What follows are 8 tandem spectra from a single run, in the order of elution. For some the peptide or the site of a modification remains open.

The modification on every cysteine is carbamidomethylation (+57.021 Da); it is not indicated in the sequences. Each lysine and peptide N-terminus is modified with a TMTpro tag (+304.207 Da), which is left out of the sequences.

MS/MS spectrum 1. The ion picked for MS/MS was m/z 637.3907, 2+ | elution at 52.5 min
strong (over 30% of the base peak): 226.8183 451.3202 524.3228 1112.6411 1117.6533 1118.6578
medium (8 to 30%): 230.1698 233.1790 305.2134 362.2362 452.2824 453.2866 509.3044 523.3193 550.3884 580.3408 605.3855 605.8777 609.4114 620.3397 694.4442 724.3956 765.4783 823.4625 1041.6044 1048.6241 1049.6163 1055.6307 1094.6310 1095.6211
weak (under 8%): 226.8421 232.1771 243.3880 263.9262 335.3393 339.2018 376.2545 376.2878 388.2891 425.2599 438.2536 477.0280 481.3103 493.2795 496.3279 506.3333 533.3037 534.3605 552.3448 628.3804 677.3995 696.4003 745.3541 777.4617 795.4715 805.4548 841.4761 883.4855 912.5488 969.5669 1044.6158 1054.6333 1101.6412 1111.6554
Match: GFAGSVK [near certain, 98%]
Monoisotopic mass: 1272.7687 Da
Precursor mass error: -1.5 ppm
Intensity explained: 30%
Protein match: Large ribosomal subunit protein uL3 (rplC, Q6MJ15)
Species: Bdellovibrio bacteriovorus
Neutral mass: 1272.767 Da
What each peak is:
305.2134,whole tag
362.2362,b1+
451.3202,y1+
481.3103,a2+
509.3044,b2+
550.3884,y2+
552.3448,a3+
580.3408,b3+
628.3804,precursor-H2O++
694.4442,y4+
696.4003,a5+
724.3956,b5+
765.4783,y5+
795.4715,a6+
805.4548,b6-H2O+
823.4625,b6+
912.5488,y6+

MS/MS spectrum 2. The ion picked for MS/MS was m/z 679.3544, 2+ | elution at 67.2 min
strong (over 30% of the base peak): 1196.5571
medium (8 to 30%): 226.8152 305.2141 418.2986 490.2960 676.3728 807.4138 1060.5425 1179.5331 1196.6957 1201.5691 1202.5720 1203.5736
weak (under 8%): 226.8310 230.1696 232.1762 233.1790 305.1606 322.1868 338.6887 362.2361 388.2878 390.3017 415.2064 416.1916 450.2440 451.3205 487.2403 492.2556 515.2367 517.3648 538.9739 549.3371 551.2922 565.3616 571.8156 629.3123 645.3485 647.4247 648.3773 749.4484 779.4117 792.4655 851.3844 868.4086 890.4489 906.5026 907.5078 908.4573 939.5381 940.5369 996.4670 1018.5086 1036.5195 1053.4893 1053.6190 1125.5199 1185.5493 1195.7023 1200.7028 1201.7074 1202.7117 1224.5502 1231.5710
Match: GGAWMTQFR [near certain, 99%]
Monoisotopic mass: 1356.6933 Da
Precursor mass error: +0.7 ppm
Intensity explained: 19%
Protein match: Peptidyl-dipeptidase (dcp, Q6MII6)
Species: Bdellovibrio bacteriovorus
Neutral mass: 1356.694 Da
What each peak is:
305.1606,y2-NH3+
305.2141,whole tag
322.1868,y2+
362.2361,b1+
450.2440,y3+
490.2960,b3+
551.2922,y4+
648.3773,a4+
676.3728,b4+
807.4138,b5+
851.3844,y6-NH3+
868.4086,y6+
890.4489,b6-H2O+
908.4573,b6+
996.4670,y8+
1018.5086,b7-H2O+
1036.5195,b7+

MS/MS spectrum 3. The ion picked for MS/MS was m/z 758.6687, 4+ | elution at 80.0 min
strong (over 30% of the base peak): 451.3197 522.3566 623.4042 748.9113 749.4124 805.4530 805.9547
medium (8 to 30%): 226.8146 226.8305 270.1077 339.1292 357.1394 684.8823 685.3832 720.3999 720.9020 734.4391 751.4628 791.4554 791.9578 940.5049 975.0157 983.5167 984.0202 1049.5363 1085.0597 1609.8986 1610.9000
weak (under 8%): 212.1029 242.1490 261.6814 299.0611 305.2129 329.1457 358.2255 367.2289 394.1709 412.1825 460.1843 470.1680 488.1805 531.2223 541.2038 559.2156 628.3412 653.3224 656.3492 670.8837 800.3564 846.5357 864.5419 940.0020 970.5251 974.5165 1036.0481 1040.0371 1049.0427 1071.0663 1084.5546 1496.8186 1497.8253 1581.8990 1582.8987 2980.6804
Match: TGRPTYQFLAGIPGDSMAIQTAK [near certain, 99%]
Monoisotopic mass: 3030.6458 Da
Precursor mass error: -0.0 ppm
Intensity explained: 81%
Protein match: Endonuclease MutS2 (mutS, Q6MNH7)
Species: Bdellovibrio bacteriovorus
Neutral mass: 3030.646 Da
What each peak is:
242.1490,int(IQ)
261.6814,y2++
270.1077,int(PGD)
305.2129,whole tag
357.1394,int(PGDS)
367.2289,y4-H2O++
451.3197,y1+
488.1805,int(PGDSM)
522.3566,y2+
559.2156,int(PGDSMA)
623.4042,y3+
628.3412,b8++
684.8823,b9++
685.3832,b9++ 13C
720.3999,b10++
720.9020,b10++ 13C
734.4391,y4-NH3+
748.9113,b11++
749.4124,b11++ 13C
751.4628,y4+
805.4530,b12++
805.9547,b12++ 13C
846.5357,y5-H2O+
864.5419,y5+
940.0020,b15++
974.5165,b16-H2O++
975.0157,b16-H2O++ 13C
983.5167,b16++
984.0202,b16++ 13C
1040.0371,b17-H2O++
1049.0427,b17++
1084.5546,b18++
1496.8186,b11+
1497.8253,b11+ 13C
1581.8990,a12+
1582.8987,a12+ 13C
1609.8986,b12+
1610.9000,b12+ 13C

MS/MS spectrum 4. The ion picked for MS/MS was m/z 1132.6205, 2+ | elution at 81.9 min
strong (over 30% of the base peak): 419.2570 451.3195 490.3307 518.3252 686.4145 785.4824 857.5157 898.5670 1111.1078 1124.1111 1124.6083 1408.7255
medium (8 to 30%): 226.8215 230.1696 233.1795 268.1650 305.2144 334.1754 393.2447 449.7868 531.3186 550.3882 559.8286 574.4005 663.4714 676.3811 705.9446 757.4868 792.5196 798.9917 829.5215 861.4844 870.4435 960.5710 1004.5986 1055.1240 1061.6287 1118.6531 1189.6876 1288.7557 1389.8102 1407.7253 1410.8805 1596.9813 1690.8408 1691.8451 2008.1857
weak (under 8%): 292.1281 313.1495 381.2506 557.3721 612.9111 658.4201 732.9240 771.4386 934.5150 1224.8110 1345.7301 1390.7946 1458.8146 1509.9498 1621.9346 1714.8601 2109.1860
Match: LRPGEPPTLEAATTFFGR [toss-up, 60%] or something else [toss-up, 40%]
Neutral mass: 2263.226 Da
What each peak is:
305.2144,whole tag
557.3721,b2-NH3+
574.4005,b2+
829.5215,a5+
857.5157,b5+
870.4435,y8+
934.5150,b15-H2O++
1124.1111,precursor-NH3++
1124.6083,precursor-NH3++ 13C
1407.7253,y13+
1408.7255,y13+ 13C
1690.8408,y16+

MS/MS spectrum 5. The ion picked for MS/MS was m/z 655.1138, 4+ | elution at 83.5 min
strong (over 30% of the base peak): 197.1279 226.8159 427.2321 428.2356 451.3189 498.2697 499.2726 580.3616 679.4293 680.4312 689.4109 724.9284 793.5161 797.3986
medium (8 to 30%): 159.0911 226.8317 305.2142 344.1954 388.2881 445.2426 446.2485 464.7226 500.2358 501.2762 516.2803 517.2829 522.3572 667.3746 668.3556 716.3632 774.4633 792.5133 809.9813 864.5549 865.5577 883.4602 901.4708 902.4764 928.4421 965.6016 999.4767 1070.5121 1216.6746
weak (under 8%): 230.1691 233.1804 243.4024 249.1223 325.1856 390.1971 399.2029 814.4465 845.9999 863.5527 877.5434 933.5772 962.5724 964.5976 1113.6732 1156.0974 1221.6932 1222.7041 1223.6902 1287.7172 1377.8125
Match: FESEMAAVAPSFLKPGTAR [near certain, 99%]
Monoisotopic mass: 2616.4231 Da
Precursor mass error: +1.1 ppm
Intensity explained: 31%
Protein match: Uncharacterized protein (Bd3066, Q6MIT2)
Species: Bdellovibrio bacteriovorus
Neutral mass: 2616.426 Da
What each peak is:
305.2142,whole tag
445.2426,int(PSFL)
501.2762,y5+
668.3556,b3+
689.4109,y10++
724.9284,y11++
774.4633,y12++
797.3986,b4+
809.9813,y13++
877.5434,int(PSFLK)
928.4421,b5+
933.5772,y6+
999.4767,b6+
1070.5121,b7+
1377.8125,y10+

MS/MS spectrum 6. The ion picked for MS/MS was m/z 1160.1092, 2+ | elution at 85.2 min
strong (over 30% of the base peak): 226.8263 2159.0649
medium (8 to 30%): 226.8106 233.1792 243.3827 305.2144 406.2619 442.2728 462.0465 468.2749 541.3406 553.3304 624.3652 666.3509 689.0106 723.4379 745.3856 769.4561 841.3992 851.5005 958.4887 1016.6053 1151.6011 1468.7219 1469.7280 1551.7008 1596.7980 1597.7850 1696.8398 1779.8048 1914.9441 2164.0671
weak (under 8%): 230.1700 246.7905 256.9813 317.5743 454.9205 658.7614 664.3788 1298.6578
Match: TFAVQGGGPIEMYYGLGVR [very likely, 90%]
Monoisotopic mass: 2318.2054 Da
Precursor mass error: -0.7 ppm
Intensity explained: 23%
Protein match: Outer membrane protein beta-barrel domain-containing protein (Bd1703, Q6MMD2)
Species: Bdellovibrio bacteriovorus
Neutral mass: 2318.204 Da
What each peak is:
305.2144,whole tag
406.2619,b1+
553.3304,b2+
624.3652,b3+
664.3788,y6+
723.4379,b4+
851.5005,b5+
958.4887,y8+
1151.6011,precursor-NH3++
1468.7219,y14+
1596.7980,y15+

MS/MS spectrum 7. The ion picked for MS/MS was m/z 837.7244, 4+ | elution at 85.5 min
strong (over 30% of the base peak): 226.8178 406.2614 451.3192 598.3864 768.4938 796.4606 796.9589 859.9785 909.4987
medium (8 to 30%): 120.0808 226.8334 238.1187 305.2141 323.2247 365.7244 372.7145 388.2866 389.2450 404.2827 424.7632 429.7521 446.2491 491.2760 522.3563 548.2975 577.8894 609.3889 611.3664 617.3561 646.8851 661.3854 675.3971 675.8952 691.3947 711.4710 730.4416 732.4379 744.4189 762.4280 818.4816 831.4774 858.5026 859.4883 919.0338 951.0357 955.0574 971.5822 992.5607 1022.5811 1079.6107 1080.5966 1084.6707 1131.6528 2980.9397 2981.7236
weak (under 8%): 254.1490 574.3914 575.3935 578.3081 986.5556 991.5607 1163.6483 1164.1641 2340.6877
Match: DAGITFIGPTVANIEAM[Oxidation]GDKLSAK [near certain, 99%]
Monoisotopic mass: 3346.8628 Da
Precursor mass error: +1.7 ppm
Intensity explained: 29%
Protein match: Pyruvate carboxylase (Bd3861, Q6MGR3)
Species: Bdellovibrio bacteriovorus
Neutral mass: 3346.868 Da
What each peak is:
120.0808,imm. F
305.2141,whole tag
451.3192,y1+
491.2760,b2+
522.3563,y2+
548.2975,b3+
577.8894,y5++
609.3889,y3+
661.3854,b4+
744.4189,b5-H2O+
762.4280,b5+
909.4987,b6+
919.0338,y12-CH4SO++
951.0357,y12++
986.5556,y13++
1022.5811,b7+
1079.6107,b8+
1131.6528,y17-CH4SO++
1163.6483,y17++

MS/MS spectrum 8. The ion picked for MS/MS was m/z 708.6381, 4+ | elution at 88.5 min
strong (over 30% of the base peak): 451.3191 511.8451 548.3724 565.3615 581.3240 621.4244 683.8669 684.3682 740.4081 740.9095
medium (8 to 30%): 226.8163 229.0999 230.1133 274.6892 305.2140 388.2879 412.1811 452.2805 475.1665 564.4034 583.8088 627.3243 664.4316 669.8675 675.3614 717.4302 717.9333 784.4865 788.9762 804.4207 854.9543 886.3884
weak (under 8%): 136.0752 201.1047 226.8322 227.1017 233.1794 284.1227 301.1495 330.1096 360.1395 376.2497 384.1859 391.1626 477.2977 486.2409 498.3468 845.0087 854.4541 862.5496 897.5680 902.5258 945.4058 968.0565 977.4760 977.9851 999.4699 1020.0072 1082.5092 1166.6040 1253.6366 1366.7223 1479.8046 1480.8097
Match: RFSVEGADSILPMMDTLVNK [very likely, 90%]
Monoisotopic mass: 2830.5218 Da
Precursor mass error: +0.5 ppm
Intensity explained: 41%
Protein match: oxoglutarate dehydrogenase (succinyl-transferring) (sucA, Q6MJP2)
Species: Bdellovibrio bacteriovorus
Neutral mass: 2830.523 Da
What each peak is:
305.2140,whole tag
360.1395,int(PMM)
451.3191,y1+
475.1665,int(PMMD)
565.3615,y2+
583.8088,b8++
627.3243,b9++
664.4316,y3+
683.8669,b10++
684.3682,b10++ 13C
740.4081,b11++
740.9095,b11++ 13C
854.4541,b13++
1166.6040,b8+
1253.6366,b9+
1366.7223,b10+
1479.8046,b11+
1480.8097,b11+ 13C

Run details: Species sampled: Bdellovibrio bacteriovorus HD100. Sample details: strain: HD100 and K-12 MG1655; material: cell pellet; genotype: wild type; medium: Ca/HEPES buffer. Protease: trypsin. Mass spectrometer: Orbitrap Fusion Lumos.